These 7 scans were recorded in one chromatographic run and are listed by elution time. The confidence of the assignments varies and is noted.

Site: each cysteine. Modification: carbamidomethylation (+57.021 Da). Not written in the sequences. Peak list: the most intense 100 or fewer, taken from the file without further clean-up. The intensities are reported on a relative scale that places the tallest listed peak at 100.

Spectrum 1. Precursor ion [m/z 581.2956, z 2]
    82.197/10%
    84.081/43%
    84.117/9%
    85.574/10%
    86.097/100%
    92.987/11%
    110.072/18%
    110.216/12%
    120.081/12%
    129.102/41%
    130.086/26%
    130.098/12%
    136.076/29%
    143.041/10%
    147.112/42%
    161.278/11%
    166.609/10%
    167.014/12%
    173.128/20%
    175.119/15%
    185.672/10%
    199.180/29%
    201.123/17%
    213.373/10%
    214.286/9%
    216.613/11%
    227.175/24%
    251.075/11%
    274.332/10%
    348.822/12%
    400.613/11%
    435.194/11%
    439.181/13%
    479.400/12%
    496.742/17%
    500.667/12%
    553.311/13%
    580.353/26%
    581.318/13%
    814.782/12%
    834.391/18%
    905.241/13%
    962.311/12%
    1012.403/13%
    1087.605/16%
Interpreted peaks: -
Interpretation: no confident match
Neutral mass: 1160.577 Da

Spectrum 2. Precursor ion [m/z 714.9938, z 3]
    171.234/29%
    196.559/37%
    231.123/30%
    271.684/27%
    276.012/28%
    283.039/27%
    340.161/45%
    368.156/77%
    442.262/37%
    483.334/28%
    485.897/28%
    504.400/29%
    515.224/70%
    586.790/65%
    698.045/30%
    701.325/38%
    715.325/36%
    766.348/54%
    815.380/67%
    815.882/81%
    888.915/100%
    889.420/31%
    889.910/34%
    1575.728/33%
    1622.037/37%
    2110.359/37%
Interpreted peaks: -
Interpretation: no confident match
Neutral mass: 2141.960 Da

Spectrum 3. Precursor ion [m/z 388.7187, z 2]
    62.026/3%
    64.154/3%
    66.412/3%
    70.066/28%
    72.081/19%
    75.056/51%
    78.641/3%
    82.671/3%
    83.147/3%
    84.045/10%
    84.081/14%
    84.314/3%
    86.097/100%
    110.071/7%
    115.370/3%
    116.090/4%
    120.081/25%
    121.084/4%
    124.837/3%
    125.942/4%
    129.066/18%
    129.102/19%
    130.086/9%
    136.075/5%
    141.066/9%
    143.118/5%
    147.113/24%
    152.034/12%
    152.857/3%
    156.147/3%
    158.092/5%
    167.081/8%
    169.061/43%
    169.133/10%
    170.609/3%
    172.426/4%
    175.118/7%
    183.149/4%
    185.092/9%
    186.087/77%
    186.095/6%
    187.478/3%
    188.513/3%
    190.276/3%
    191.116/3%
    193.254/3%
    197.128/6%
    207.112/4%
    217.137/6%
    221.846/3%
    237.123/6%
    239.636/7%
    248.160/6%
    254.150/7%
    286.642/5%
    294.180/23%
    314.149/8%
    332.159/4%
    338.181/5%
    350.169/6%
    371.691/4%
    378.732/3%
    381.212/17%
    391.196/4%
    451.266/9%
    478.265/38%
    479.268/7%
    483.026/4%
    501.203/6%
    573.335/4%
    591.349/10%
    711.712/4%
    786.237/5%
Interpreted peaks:
70.066 → P immonium
84.045 → Q-NH3 immonium
84.081 → K-NH3 immonium
86.097 → L/I immonium
120.081 → F immonium
121.084 → F immonium M+1
129.102 → y1-H2O+
130.086 → y1-NH3+
147.113 → y1+
158.092 → a2+
167.081 → internal PS-H2O
169.061 → b2-NH3+
185.092 → internal PS
186.087 → b2+
239.636 → y4++
294.180 → y2+
314.149 → internal PSF-H2O
332.159 → internal PSF
381.212 → y3+
478.265 → y4+
479.268 → y4+ M+1
573.335 → y5-H2O+
591.349 → y5+
Interpretation: GQLPSFK
Chance of being right: 80%
Neutral mass: 775.423 Da

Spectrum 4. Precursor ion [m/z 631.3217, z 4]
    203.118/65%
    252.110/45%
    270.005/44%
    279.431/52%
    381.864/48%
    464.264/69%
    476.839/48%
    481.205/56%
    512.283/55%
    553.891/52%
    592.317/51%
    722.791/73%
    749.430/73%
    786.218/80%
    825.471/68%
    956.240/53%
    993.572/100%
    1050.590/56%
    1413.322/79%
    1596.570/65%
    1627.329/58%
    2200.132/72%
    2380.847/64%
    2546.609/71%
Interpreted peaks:
252.110 → b2+
464.264 → b4+
512.283 → y4+
592.317 → b5+
825.471 → y7+
993.572 → y9+
1050.590 → y10+
Interpretation: HNLVQTEDSAVFMGPASIIVHEK
Chance of being right: 90%
Bonds covered: 7 of 22
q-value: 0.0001
Source protein: Elastase 2 like (LOC115584357, A0A671X6W7)
Protein's organism: Sparus aurata
Neutral mass: 2521.258 Da
Order not shown by the fragments: H1-N2, L3-V4, T6-M13, P15-A16, S17-I19, V20-K23

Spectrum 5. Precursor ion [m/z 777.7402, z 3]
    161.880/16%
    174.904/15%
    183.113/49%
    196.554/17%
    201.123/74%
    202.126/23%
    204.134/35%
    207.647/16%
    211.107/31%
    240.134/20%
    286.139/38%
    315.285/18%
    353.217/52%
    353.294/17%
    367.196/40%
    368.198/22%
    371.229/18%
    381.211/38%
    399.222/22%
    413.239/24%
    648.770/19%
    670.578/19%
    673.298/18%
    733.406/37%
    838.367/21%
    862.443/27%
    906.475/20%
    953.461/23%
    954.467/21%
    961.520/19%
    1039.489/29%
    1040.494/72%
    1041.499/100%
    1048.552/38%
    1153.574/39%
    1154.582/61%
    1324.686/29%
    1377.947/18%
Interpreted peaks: -
Interpretation: no confident match
Neutral mass: 2330.199 Da

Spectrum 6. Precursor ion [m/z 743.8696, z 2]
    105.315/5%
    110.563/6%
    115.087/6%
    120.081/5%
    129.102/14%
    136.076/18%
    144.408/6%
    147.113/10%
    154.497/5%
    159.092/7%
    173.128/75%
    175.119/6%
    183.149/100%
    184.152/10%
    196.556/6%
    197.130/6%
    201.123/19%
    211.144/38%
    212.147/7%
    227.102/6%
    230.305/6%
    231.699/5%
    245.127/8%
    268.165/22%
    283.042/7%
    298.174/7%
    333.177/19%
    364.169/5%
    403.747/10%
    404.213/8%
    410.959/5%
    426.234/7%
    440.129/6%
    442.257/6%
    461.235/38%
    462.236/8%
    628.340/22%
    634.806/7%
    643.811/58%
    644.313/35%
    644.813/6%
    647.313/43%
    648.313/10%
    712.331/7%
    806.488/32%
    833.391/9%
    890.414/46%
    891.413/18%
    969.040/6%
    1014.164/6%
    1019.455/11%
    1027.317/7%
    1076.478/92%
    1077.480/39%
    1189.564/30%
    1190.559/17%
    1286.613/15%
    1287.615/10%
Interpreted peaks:
129.102 → y1-H2O+
147.113 → y1+
159.092 → W immonium
173.128 → a2+
183.149 → internal IP-CO
184.152 → internal IP-CO M+1
201.123 → b2+
211.144 → internal IP
212.147 → internal IP M+1
268.165 → internal PLG
298.174 → b3+
333.177 → y3+
404.213 → y4+
461.235 → y5+
462.236 → y5+ M+1
634.806 → y12-H2O++
643.811 → y12++
644.313 → y12++ M+1
644.813 → y12++ M+2
647.313 → y6+
648.313 → y6+ M+1
833.391 → y7+
890.414 → y8+
891.413 → y8+ M+1
1019.455 → y9+
1076.478 → y10+
1077.480 → y10+ M+1
1189.564 → y11+
1190.559 → y11+ M+1
1286.613 → y12+
1287.615 → y12+ M+1
Interpretation: SIPLGEGWWGAGEK
Chance of being right: 90%
Bonds covered: 11 of 13
Neutral mass: 1485.725 Da
Order not shown by the fragments: S1-I2, G12-E13

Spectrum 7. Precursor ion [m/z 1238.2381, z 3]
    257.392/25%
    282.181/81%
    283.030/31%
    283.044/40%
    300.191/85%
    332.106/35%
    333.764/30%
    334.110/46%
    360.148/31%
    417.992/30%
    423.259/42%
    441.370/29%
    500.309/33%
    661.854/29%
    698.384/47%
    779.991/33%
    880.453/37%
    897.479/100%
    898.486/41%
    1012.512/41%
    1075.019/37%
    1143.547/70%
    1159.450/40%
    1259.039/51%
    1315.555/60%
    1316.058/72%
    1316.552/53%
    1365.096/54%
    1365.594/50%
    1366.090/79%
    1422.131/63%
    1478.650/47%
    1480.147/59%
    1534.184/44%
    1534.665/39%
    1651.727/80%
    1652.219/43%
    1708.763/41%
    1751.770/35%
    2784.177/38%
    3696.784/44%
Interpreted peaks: -
Interpretation: no reliable match
Neutral mass: 3711.692 Da

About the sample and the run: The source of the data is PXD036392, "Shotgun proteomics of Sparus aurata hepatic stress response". Sample origin: Sparus aurata. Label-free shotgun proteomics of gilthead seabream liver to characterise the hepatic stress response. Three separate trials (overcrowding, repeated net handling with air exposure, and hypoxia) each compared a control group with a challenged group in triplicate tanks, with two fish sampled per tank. The protease here was trypsin. MS instrument: Q Exactive.